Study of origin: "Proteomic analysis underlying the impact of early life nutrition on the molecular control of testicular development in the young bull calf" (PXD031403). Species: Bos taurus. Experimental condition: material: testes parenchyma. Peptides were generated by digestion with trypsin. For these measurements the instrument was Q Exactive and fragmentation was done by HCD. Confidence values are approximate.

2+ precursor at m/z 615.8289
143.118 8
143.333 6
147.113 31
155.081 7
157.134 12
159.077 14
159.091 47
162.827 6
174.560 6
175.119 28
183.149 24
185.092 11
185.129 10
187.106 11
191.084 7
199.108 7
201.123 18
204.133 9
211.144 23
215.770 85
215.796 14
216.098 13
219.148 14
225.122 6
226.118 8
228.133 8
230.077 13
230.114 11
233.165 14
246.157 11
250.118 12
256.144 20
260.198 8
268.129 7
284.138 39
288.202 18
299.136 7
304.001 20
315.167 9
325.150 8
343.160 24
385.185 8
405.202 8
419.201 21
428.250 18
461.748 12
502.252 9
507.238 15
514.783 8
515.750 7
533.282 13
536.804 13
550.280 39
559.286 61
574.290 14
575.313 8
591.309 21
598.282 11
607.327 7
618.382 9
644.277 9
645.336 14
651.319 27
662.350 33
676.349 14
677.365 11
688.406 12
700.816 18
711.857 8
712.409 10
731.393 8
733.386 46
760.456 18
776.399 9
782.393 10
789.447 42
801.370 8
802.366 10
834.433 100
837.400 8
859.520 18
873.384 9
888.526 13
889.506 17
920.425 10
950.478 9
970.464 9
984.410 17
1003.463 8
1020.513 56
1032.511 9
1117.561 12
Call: IPWTAASSELR (very strong, 99%)
Calculated mass: 1229.6404 Da; Precursor mass error: +2.3 ppm; Bond coverage: 8 of 10; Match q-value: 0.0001; Source protein: SRA stem-loop-interacting RNA-binding protein, mitochondrial (SLIRP, Q32P59); Location: 26-36; Species: Bos taurus; Precursor neutral mass: 1229.643 Da; Order not shown by the fragments: S7-E9
Fragment matches:
y8 834.433
y10^2+ 559.286
y9 1020.513
immonium W 159.091
y7 733.386
y10-18^2+ 550.280
y6 662.350
y1 175.119
a2 183.149
b2 211.144
y5 591.309
y2 288.202
y5-17 574.290
y10 1117.561
internal-AAS 230.114
y9-17^2+ 502.252
internal-PWT 385.185
Apparently also in the isolation window: DEIRHWILPQDYDHAQAEAR, 4+, precursor 616.55. Ions: y2 246.157, y6 645.336, b5 651.319, y7 782.393, b6 837.400